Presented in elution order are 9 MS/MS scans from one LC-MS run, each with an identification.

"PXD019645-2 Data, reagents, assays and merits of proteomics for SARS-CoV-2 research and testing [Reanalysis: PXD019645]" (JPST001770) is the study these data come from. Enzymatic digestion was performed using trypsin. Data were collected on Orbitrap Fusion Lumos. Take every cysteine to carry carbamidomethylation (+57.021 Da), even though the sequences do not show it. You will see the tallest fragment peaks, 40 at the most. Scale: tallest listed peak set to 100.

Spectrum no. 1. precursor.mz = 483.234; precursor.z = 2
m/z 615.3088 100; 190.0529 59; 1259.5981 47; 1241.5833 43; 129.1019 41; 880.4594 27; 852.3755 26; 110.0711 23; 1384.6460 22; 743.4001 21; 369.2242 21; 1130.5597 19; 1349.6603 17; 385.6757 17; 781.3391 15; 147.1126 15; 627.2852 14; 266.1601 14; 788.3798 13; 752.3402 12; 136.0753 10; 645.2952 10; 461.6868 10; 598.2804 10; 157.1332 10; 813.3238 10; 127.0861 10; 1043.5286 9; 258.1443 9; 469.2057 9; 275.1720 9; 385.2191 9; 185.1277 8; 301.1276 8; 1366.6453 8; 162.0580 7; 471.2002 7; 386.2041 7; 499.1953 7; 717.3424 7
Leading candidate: IAEM(+15.99)ETQK
Est. probability: 0.90
Molecular formula: C39H68N10O16S; Calculated mass: 964.4535 Da; Cleavages seen: 4 of 7; Neutral mass: 964.453 Da
What each peak is:
| m/z | ion |
|---|---|
| 147.1126 | y1 |
| 275.1720 | y2 |
| 781.3391 | y6 |
| 852.3755 | y7 |
| 185.1277 | b2 |
| 129.1019 | y1-H2O |
| 258.1443 | y2-NH3 |
| 717.3424 | y6-CH4SO |
| 788.3798 | y7-CH4SO |
| 157.1332 | a2 |

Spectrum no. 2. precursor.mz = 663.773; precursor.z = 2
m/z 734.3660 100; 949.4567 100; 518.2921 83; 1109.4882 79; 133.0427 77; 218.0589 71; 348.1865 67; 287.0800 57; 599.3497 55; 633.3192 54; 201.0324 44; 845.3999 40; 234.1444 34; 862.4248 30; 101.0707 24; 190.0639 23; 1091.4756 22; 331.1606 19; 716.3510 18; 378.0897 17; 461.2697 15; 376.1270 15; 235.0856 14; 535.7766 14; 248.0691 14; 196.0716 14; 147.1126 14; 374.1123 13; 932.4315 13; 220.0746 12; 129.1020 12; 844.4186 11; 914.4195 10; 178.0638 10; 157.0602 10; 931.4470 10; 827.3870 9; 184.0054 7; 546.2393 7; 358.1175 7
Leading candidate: GCCSQTDGLNSK
Est. probability: 0.99
Molecular formula: C49H83N17O22S2; Calculated mass: 1325.5340 Da; Cleavages seen: 10 of 11; Neutral mass: 1325.531 Da
What each peak is:
| m/z | ion |
|---|---|
| 147.1126 | y1 |
| 234.1444 | y2 |
| 348.1865 | y3 |
| 461.2697 | y4 |
| 518.2921 | y5 |
| 633.3192 | y6 |
| 734.3660 | y7 |
| 862.4248 | y8 |
| 949.4567 | y9 |
| 1109.4882 | y10 |
| 218.0589 | b2 |
| 378.0897 | b3 |
| 129.1020 | y1-H2O |
| 331.1606 | y3-NH3 |
| 716.3510 | y7-H2O |
| 844.4186 | y8-H2O |
| 845.3999 | y8-NH3 |
| 931.4470 | y9-H2O |
| 932.4315 | y9-NH3 |
| 1091.4756 | y10-H2O |
| 546.2393 | y10-H2O++ |
| 190.0639 | a2 |
| 220.0746 | int. CS-CO |
| 248.0691 | int. CS |
| 358.1175 | int. CSQ-H2O |
| 376.1270 | int. CSQ |
| 101.0707 | Imm-Q |
| 133.0427 | Imm-C(cam) |

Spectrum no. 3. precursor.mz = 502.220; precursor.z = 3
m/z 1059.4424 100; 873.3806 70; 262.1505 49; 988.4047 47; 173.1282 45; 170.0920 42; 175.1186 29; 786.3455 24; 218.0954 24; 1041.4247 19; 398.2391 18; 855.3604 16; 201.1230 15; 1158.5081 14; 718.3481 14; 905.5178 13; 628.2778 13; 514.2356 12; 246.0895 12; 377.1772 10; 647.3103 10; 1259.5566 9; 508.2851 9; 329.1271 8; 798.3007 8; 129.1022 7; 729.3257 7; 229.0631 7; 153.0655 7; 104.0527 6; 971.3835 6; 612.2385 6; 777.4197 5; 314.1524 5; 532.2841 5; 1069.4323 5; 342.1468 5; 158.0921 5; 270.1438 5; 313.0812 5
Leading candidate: NMTVADSGTNHDSR
Est. probability: 0.99
Molecular formula: C57H93N21O25S; Calculated mass: 1503.6372 Da; Cleavages seen: 12 of 13; Neutral mass: 1503.638 Da
What each peak is:
| m/z | ion |
|---|---|
| 175.1186 | y1 |
| 262.1505 | y2 |
| 377.1772 | y3 |
| 514.2356 | y4 |
| 628.2778 | y5 |
| 729.3257 | y6 |
| 786.3455 | y7 |
| 873.3806 | y8 |
| 988.4047 | y9 |
| 1059.4424 | y10 |
| 1158.5081 | y11 |
| 1259.5566 | y12 |
| 246.0895 | b2 |
| 158.0921 | y1-NH3 |
| 855.3604 | y8-H2O |
| 971.3835 | y9-NH3 |
| 1041.4247 | y10-H2O |
| 229.0631 | b2-NH3 |
| 329.1271 | b3-H2O |
| 218.0954 | a2 |
| 173.1282 | int. TV-CO |
| 201.1230 | int. TV |
| 104.0527 | Imm-M |

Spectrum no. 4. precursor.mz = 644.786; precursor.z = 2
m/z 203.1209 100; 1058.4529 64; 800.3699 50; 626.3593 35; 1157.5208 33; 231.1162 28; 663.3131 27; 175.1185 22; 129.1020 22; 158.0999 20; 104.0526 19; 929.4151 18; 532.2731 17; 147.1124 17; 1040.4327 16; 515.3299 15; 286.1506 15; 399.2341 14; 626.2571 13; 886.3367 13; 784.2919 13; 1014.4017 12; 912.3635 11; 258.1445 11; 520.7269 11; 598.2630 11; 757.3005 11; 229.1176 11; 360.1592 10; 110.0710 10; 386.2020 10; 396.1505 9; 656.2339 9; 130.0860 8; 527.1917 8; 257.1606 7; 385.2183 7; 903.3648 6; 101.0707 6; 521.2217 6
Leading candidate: MVEEHMEQQK
Est. probability: 0.99
Molecular formula: C52H85N15O19S2; Calculated mass: 1287.5588 Da; Cleavages seen: 9 of 9; Neutral mass: 1287.557 Da
What each peak is:
| m/z | ion |
|---|---|
| 147.1124 | y1 |
| 532.2731 | y4 |
| 663.3131 | y5 |
| 800.3699 | y6 |
| 929.4151 | y7 |
| 1058.4529 | y8 |
| 1157.5208 | y9 |
| 231.1162 | b2 |
| 360.1592 | b3 |
| 626.2571 | b5 |
| 757.3005 | b6 |
| 886.3367 | b7 |
| 1014.4017 | b8 |
| 129.1020 | y1-H2O |
| 130.0860 | y1-NH3 |
| 257.1606 | y2-H2O |
| 258.1445 | y2-NH3 |
| 385.2183 | y3-H2O |
| 386.2020 | y3-NH3 |
| 520.7269 | y8-H2O++ |
| 521.2217 | y8-NH3++ |
| 203.1209 | a2 |
| 598.2630 | a5 |
| 229.1176 | int. VE |
| 396.1505 | int. EEH |
| 527.1917 | int. EEHM |
| 101.0707 | Imm-Q |
| 104.0526 | Imm-M |
| 110.0710 | Imm-H |

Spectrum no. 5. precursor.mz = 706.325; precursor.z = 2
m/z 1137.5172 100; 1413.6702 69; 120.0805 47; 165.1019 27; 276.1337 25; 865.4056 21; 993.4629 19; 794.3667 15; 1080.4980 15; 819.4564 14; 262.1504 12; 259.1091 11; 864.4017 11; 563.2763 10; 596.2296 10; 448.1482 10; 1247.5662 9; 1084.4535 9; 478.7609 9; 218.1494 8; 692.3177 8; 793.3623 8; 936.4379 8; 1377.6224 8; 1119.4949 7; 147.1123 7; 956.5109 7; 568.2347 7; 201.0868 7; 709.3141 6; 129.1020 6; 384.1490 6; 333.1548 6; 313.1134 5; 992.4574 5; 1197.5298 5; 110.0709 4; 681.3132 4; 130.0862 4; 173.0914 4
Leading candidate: FQGSGAATETAESR
Est. probability: 0.99
Molecular formula: C57H90N18O24; Calculated mass: 1410.6375 Da; Cleavages seen: 8 of 13; Neutral mass: 1410.635 Da
What each peak is:
| m/z | ion |
|---|---|
| 262.1504 | y2 |
| 563.2763 | y5 |
| 692.3177 | y6 |
| 793.3623 | y7 |
| 864.4017 | y8 |
| 992.4574 | y10 |
| 276.1337 | b2 |
| 333.1548 | b3 |
| 1119.4949 | y12-NH3 |
| 259.1091 | b2-NH3 |
| 120.0805 | Imm-F |

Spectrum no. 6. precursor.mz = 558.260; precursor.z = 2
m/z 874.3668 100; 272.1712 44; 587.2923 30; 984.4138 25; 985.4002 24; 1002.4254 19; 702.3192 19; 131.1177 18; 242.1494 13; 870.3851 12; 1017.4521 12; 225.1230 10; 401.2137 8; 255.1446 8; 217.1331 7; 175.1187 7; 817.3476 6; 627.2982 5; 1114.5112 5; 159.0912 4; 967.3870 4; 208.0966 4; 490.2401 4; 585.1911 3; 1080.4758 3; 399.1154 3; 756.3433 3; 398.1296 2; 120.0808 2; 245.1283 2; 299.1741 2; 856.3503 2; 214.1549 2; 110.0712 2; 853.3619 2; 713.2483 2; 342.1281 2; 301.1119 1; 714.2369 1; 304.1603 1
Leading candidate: IQGDDWEPR
Est. probability: 0.99
Molecular formula: C48H70N14O17; Calculated mass: 1114.5043 Da; Cleavages seen: 8 of 8; Neutral mass: 1114.505 Da
What each peak is:
| m/z | ion |
|---|---|
| 175.1187 | y1 |
| 272.1712 | y2 |
| 401.2137 | y3 |
| 587.2923 | y4 |
| 702.3192 | y5 |
| 817.3476 | y6 |
| 874.3668 | y7 |
| 1002.4254 | y8 |
| 242.1494 | b2 |
| 299.1741 | b3 |
| 255.1446 | y2-NH3 |
| 856.3503 | y7-H2O |
| 984.4138 | y8-H2O |
| 985.4002 | y8-NH3 |
| 225.1230 | b2-NH3 |
| 214.1549 | a2 |
| 301.1119 | int. QGD |
| 159.0912 | Imm-W |

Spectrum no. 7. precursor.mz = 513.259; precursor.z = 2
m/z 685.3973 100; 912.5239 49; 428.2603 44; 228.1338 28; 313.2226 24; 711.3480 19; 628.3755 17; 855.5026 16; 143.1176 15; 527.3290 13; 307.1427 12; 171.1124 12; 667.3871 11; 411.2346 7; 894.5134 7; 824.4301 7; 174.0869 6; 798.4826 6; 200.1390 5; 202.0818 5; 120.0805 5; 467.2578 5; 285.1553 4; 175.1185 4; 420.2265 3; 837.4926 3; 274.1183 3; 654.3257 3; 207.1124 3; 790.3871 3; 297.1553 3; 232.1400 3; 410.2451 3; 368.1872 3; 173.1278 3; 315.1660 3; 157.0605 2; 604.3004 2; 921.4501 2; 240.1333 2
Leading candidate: NSLGSFICK
Est. probability: 0.90
Molecular formula: C44H72N12O14S; Calculated mass: 1024.5012 Da; Cleavages seen: 5 of 8; Neutral mass: 1024.503 Da
What each peak is:
| m/z | ion |
|---|---|
| 307.1427 | y2 |
| 420.2265 | y3 |
| 654.3257 | y5 |
| 711.3480 | y6 |
| 824.4301 | y7 |
| 202.0818 | b2 |
| 315.1660 | b3 |
| 297.1553 | b3-H2O |
| 174.0869 | a2 |
| 120.0805 | Imm-F |

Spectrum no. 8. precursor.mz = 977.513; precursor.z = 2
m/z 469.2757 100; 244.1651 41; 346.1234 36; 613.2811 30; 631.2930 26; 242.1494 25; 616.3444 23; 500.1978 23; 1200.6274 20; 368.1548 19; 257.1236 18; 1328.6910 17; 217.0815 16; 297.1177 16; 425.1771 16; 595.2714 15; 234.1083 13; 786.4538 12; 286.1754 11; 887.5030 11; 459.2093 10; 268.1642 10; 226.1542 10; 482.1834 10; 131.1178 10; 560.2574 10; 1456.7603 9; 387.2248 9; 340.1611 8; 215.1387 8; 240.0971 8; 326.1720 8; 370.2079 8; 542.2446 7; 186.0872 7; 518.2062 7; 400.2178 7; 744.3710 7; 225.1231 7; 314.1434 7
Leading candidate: LQQGAGAGAGGAQTGLFPGAPK
Est. probability: 0.90
Molecular formula: C85H136N26O27; Calculated mass: 1953.0068 Da; Cleavages seen: 10 of 21; Neutral mass: 1953.011 Da
What each peak is:
| m/z | ion |
|---|---|
| 244.1651 | y2 |
| 469.2757 | y5 |
| 616.3444 | y6 |
| 786.4538 | y8 |
| 887.5030 | y9 |
| 1200.6274 | y13 |
| 1328.6910 | y15 |
| 1456.7603 | y17 |
| 242.1494 | b2 |
| 370.2079 | b3 |
| 226.1542 | y2-H2O |
| 225.1231 | b2-NH3 |
| 186.0872 | int. QG |
| 257.1236 | int. QQ |
| 314.1434 | int. QQG |
| 400.2178 | int. QTGL |

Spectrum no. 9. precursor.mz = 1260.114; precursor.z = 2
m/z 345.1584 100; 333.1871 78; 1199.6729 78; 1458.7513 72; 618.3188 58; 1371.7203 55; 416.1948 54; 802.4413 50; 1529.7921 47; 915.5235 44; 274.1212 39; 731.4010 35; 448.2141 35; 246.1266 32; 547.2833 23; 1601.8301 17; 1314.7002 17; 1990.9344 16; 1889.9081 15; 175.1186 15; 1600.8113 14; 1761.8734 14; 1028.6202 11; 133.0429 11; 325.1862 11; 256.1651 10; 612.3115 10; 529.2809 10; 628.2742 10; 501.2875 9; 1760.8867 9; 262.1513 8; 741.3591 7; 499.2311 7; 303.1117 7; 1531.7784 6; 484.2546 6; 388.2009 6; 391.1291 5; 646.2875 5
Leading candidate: CLAALTECAASGDGNILALAVDASR
Est. probability: 0.99
Molecular formula: C103H175N31O38S2; Calculated mass: 2518.2156 Da; Cleavages seen: 20 of 24; Neutral mass: 2518.213 Da
What each peak is:
| m/z | ion |
|---|---|
| 175.1186 | y1 |
| 262.1513 | y2 |
| 333.1871 | y3 |
| 448.2141 | y4 |
| 547.2833 | y5 |
| 618.3188 | y6 |
| 731.4010 | y7 |
| 802.4413 | y8 |
| 915.5235 | y9 |
| 1199.6729 | y12 |
| 1314.7002 | y13 |
| 1371.7203 | y14 |
| 1458.7513 | y15 |
| 1529.7921 | y16 |
| 1600.8113 | y17 |
| 1889.9081 | y19 |
| 1990.9344 | y20 |
| 274.1212 | b2 |
| 345.1584 | b3 |
| 416.1948 | b4 |
| 529.2809 | b5 |
| 612.3115 | b6-H2O |
| 741.3591 | b7-H2O |
| 133.0429 | a1 |
| 246.1266 | a2 |
| 388.2009 | a4 |
| 501.2875 | a5 |
| 256.1651 | int. LAA |
| 303.1117 | int. CAA |
| 391.1291 | int. TEC |